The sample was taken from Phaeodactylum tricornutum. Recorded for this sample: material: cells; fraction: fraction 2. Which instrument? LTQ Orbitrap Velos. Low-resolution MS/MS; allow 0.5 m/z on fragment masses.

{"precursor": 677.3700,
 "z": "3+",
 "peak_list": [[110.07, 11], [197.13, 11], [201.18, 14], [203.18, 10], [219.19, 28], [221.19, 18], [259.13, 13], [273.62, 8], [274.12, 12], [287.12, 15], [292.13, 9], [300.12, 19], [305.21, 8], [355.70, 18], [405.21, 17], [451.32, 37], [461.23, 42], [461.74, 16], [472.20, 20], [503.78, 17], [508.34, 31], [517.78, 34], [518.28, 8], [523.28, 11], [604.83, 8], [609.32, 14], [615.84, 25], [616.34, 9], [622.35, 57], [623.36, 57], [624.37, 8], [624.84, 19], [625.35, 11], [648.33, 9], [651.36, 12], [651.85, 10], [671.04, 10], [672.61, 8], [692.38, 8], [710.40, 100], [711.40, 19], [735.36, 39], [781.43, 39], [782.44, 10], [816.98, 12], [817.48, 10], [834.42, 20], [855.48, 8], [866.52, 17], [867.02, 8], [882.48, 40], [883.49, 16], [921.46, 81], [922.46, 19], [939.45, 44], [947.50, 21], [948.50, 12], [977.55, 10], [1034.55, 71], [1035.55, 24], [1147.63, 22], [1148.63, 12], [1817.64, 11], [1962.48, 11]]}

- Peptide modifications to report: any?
  Yes: an iTRAQ 8-plex tag on the N-terminus, carbamidomethylation on C1, phosphorylation on S5 and an iTRAQ 8-plex tag on K12.

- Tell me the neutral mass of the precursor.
  2029.088 Da, obtained as 3 × (m/z − 1.00728).

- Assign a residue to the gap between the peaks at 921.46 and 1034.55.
  Taking the difference yields 113.09, in agreement with leucine or isoleucine (L/I), residue mass 113.08.

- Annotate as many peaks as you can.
  y1: 451.32
y5: 921.46
y5^2: 461.23
y6: 1034.55
y6^2: 517.78
y7: 1147.63
y10^2: 735.36
b11-18^2: 781.43
a5: 855.48
y5 13C: 922.46
y6 13C: 1035.55
y7 13C: 1148.63

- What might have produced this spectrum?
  {"(+304.21)-C(+57.02)PPGS(+79.97)IILEDLK(+304.21)": "very likely"}